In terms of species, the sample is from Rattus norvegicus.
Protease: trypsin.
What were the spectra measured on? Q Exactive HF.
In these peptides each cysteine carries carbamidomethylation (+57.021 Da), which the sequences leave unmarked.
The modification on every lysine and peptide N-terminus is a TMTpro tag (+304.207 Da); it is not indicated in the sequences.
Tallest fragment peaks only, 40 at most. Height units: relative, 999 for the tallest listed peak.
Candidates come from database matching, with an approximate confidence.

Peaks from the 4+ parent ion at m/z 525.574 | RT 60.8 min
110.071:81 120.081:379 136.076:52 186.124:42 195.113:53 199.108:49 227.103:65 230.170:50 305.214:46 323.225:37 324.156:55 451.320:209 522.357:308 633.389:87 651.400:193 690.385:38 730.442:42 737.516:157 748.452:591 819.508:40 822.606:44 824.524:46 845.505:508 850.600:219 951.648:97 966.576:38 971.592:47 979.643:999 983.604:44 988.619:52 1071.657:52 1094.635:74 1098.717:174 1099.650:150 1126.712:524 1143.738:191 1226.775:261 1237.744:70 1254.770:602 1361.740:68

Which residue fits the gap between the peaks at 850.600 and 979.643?
The residue mass of glutamate (E) is 129.043, which matches the gap of 129.043.

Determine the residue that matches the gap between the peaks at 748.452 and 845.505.
Observed difference: 97.053. Matching residue: proline (P). Residue mass: 97.053.

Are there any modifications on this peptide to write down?
No reportable modification.

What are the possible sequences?
KIEFQPPEAK (prob. 0.99)

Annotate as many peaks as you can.
F immonium at 120.081, PP internal at 195.113, PE-CO internal at 199.108, PE internal at 227.103, cleaved tag at 305.214, PPE internal at 324.156, y1 at 451.320, y2 at 522.357, y3-H2O at 633.389, y3 at 651.400, y4-H2O at 730.442, b1 at 737.516, y4 at 748.452, a2 at 822.606, y5 at 845.505, b2 at 850.600, a3 at 951.648, b3 at 979.643, a4 at 1098.717, b4 at 1126.712, a5 at 1226.775, b5-NH3 at 1237.744, b5 at 1254.770

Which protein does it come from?
(E3-independent) E2 ubiquitin-conjugating enzyme (Ube2o, A0A8I6A0W6), residues 943 to 952.